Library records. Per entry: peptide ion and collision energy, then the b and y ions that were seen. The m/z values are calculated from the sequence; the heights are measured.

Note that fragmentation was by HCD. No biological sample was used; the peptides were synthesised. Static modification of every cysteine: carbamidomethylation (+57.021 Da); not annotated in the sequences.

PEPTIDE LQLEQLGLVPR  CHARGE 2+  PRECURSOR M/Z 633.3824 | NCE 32
175.119 7 "y(1)"
242.150 88 "b(2)"
272.172 43 "y(2)"
355.234 13 "b(3)"
371.240 14 "y(3)"
484.277 4 "b(4)"
484.324 4 "y(4)"
541.346 53 "y(5)"
576.840 2 "y(10)++"
612.335 4 "b(5)"
654.430 28 "y(6)"
725.419 2 "b(6)"
782.488 36 "y(7)"
895.525 2 "b(8)"
911.531 47 "y(8)"
1024.615 100 "y(9)"
1152.674 1 "y(10)"

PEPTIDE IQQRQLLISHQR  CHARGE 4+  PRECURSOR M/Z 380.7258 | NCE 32
175.119 13 "y(1)"
220.622 14 "y(3)++"
242.150 3 "b(2)"
263.658 3 "b(4)++"
264.138 12 "y(4)++"
303.178 19 "y(2)"
320.680 7 "y(5)++"
327.688 8 "b(5)++"
377.222 1 "y(6)++"
384.230 3 "b(6)++"
426.918 4 "y(10)+++"
440.236 21 "y(3)"
526.310 16 "b(4)"
527.268 100 "y(4)"
575.844 3 "y(9)++"
639.873 4 "y(10)++"
640.353 61 "y(5)"
654.368 19 "b(5)"
753.437 15 "y(6)"
767.452 18 "b(6)"
880.536 2 "b(7)"

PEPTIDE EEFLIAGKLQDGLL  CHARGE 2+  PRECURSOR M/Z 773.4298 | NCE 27
132.102 8 "y(1)"
245.186 12 "y(2)"
259.092 58 "b(2)"
302.207 2 "y(3)"
406.161 84 "b(3)"
417.234 2 "y(4)"
519.245 55 "b(4)"
545.293 9 "y(5)"
622.830 1 "b(11)++"
632.329 20 "b(5)"
651.340 9 "b(12)++"
658.377 9 "y(6)"
703.366 13 "b(6)"
707.882 3 "b(13)++"
760.388 3 "b(7)"
786.472 7 "y(7)"
843.493 59 "y(8)"
914.531 100 "y(9)"
1001.567 6 "b(9)"
1027.615 47 "y(10)"
1129.625 10 "b(10)"
1140.699 15 "y(11)"
1244.652 4 "b(11)"
1287.767 5 "y(12)"
1301.674 13 "b(12)"
1414.758 2 "b(13)"

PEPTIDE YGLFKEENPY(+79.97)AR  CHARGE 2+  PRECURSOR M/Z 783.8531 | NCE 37
175.119 32 "y(1)"
221.092 66 "b(2)"
246.156 6 "y(2)"
334.176 47 "b(3)"
481.245 3 "b(4)"
489.186 5 "y(3)"
543.734 24 "y(8)++"
586.238 100 "y(4)"
609.340 2 "b(5)"
617.269 11 "y(9)++"
673.811 2 "y(10)++"
700.281 64 "y(5)"
738.382 7 "b(6)"
829.324 38 "y(6)"
867.425 4 "b(7)"
958.367 65 "y(7)"
981.468 5 "b(8)"
1086.462 59 "y(8)"
1233.530 27 "y(9)"
1403.635 2 "y(11)"

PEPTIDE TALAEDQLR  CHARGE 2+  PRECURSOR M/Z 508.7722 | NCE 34
173.092 61 "b(2)"
175.119 10 "y(1)"
286.176 14 "b(3)"
288.203 4 "y(2)"
357.213 2 "b(4)"
416.262 22 "y(3)"
422.730 2 "y(7)++"
531.289 22 "y(4)"
660.331 52 "y(5)"
731.368 100 "y(6)"
844.452 60 "y(7)"
915.489 5 "y(8)"

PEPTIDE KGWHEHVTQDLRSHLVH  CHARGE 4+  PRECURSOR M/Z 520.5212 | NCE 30
156.077 100 "y(1)"
255.145 8 "y(2)"
368.229 5 "y(3)"
388.185 10 "b(6)++"
431.256 85 "y(7)++"
437.720 8 "b(7)++"
481.260 5 "y(12)+++"
488.243 4 "b(8)++"
509.262 13 "b(4)"
524.274 3 "y(13)+++"
552.799 4 "y(9)++"
569.961 5 "y(14)+++"
571.285 12 "b(14)+++"
603.323 22 "y(10)++"
608.980 10 "b(15)+++"
609.786 38 "b(10)++"
631.987 3 "y(15)+++"
638.305 3 "b(5)"
642.003 8 "b(16)+++"
650.994 30 "y(16)+++"
652.857 10 "y(11)++"
721.387 4 "y(12)++"
775.363 4 "b(6)"
856.424 19 "b(14)++"
912.966 5 "b(15)++"

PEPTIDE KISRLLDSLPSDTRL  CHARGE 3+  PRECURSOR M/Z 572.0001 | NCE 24
344.685 86 "y(6)++"
389.251 23 "y(3)"
413.761 11 "b(7)++"
457.277 11 "b(8)++"
513.819 71 "b(9)++"
562.345 6 "b(10)++"
591.310 11 "y(5)"
663.375 17 "b(12)++"
688.362 100 "y(6)"
736.907 17 "y(13)++"
793.449 20 "y(14)++"
888.479 3 "y(8)"
913.547 6 "b(8)"
1026.631 26 "b(9)"